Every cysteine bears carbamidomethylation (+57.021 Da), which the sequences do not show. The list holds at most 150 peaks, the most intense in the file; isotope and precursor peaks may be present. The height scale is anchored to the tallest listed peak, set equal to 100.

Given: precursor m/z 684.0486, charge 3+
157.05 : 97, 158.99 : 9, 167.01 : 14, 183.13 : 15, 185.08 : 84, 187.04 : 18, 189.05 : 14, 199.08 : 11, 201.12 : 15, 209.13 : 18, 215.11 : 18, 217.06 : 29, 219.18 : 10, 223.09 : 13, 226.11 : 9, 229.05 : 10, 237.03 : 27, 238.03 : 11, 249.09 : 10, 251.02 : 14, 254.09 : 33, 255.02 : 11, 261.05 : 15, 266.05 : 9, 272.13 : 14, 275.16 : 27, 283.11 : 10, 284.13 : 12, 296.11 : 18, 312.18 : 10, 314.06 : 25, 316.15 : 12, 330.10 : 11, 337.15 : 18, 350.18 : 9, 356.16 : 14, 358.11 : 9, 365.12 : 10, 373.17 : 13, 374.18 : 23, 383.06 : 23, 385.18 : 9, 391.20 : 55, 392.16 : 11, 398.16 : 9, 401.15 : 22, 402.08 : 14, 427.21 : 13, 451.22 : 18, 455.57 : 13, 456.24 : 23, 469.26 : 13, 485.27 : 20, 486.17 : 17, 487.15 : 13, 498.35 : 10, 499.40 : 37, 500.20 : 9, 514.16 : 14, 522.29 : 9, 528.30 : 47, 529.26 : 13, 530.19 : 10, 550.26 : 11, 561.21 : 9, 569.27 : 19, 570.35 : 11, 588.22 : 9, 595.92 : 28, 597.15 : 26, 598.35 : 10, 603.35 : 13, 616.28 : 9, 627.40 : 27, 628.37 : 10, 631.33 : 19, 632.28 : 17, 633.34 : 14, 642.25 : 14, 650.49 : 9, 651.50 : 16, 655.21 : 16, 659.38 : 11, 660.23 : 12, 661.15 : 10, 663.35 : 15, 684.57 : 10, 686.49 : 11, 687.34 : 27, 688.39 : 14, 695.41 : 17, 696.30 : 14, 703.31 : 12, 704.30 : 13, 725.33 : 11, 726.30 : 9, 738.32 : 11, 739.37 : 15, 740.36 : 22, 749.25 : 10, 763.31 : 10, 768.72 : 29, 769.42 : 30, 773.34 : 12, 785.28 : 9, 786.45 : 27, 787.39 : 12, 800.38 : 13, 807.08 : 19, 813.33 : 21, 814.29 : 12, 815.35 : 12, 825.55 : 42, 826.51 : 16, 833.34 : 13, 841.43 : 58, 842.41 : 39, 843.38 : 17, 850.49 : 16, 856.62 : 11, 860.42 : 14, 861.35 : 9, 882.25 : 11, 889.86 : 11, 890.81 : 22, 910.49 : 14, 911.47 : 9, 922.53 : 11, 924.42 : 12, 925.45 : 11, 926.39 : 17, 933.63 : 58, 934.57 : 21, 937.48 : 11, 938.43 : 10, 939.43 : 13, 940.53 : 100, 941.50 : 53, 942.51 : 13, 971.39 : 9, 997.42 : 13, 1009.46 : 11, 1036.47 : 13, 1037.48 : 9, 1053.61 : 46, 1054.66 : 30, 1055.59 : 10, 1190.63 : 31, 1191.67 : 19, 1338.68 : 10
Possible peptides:
#1 SPSELFAQHIVTIVHHVK[+8.0142]	confident
Mods: a heavy SILAC label on K18; Molecular formula: C88[13C]6H148N24[15N]2O25; Mass error: -0.5 ppm; Matched intensity: 41%; Protein: Thyroid hormone receptor-associated protein 3 (THRAP3, Q9Y2W1); Protein positions: 622-639; Observed mass: 2049.124 Da; Order taken from the database: S1-P2, A7-Q8, V17-K18
Fragment assignments: 940.53 y8+, 157.05 a2+, 185.08 b2+, 841.43 y7+, 933.63 y16++, 391.20 y3+, 941.50 y8+ isotope, 528.30 y4+, 1053.61 y9+, 825.55 y14++, 842.41 y7+ isotope, 499.40 b9++, 254.09 y2+, 1190.63 y10+, 1054.66 y9+ isotope, 595.92 y10++, 627.40 y5+, 383.06 b4-H2O+, 374.18 y3-NH3+, 401.15 b4+, 740.36 y6+, 1191.67 y10+ isotope, 695.41 y12++, 514.16 b5+, 167.01 b2-H2O+, 272.13 b3+, 860.42 b8+, 373.17 y3-H2O+ or a4+, 529.26 y4+ isotope, 997.42 b9+, 922.53 y8-H2O+, 392.16 y3+ isotope, 628.37 y5+ isotope, 861.35 b8+ isotope

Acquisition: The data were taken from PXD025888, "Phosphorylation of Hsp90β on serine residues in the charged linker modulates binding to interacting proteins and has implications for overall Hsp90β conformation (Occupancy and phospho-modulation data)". Source organism: Homo sapiens. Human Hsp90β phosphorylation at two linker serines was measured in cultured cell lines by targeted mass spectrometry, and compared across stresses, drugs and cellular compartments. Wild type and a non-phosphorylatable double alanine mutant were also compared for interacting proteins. Instrument for these spectra: Orbitrap Fusion. Fragment tolerance: 0.5 m/z.